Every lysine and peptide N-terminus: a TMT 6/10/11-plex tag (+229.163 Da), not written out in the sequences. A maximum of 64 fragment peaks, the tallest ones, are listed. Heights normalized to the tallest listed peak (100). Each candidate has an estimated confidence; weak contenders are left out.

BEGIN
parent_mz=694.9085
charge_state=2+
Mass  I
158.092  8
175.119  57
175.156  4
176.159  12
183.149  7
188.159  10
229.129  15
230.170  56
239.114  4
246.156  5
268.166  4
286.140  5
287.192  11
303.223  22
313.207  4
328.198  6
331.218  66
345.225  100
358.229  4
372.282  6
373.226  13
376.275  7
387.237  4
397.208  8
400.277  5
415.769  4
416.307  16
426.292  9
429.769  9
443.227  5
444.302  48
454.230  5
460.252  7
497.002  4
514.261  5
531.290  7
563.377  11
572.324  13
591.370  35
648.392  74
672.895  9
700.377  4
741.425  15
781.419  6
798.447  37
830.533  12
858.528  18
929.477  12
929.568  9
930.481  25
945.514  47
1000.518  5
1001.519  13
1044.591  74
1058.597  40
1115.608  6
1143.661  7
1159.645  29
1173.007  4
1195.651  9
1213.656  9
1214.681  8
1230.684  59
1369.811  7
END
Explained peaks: 158.092: y(1)-NH3+, 175.119: y(1)+, 229.129: y(2)-NH3+, 230.170: whole tag, 246.156: y(2)+, 268.166: internal GPI, 286.140: internal ADV, 303.223: a(1)+, 328.198: y(3)-NH3+, 331.218: b(1)+, 345.225: y(3)+, 397.208: internal PIAD, 416.307: a(2)+, 426.292: b(2)-H2O+, 443.227: y(4)-NH3+, 444.302: b(2)+, 460.252: y(4)+, 514.261: y(5)-NH3+, 531.290: y(5)+, 563.377: a(3)+, 591.370: b(3)+, 648.392: b(4)+, 741.425: y(7)+, 781.419: y(8)-NH3+, 798.447: y(8)+, 830.533: a(6)+, 858.528: b(6)+, 929.568: b(7)+, 945.514: y(9)+, 1044.591: b(8)+, 1058.597: y(10)+, 1143.661: b(9)+
Peptide call: TIFGPIADVAR - secure, 99%
Modified residues: only the fixed ones
Elemental formula: C61[13C]4H106N15[15N]O17
Error: -0.1 ppm
Explained intensity: 72%
Bonds covered: 9 of 10
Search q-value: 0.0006
From protein: Tight junction protein 1 (TJP1, O97758)
Protein positions: 647-657
Observed mass: 1387.802 Da
Specificity: one end was not made by the enzyme
Residues the ladder does not order: P5-I6

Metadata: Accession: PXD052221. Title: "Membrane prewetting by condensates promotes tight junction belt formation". Material from Canis lupus familiaris was analysed. Sample conditions: strain: MDCK-II. Digestion of the proteins employed trypsin. Instrument for these spectra: Orbitrap Fusion Lumos.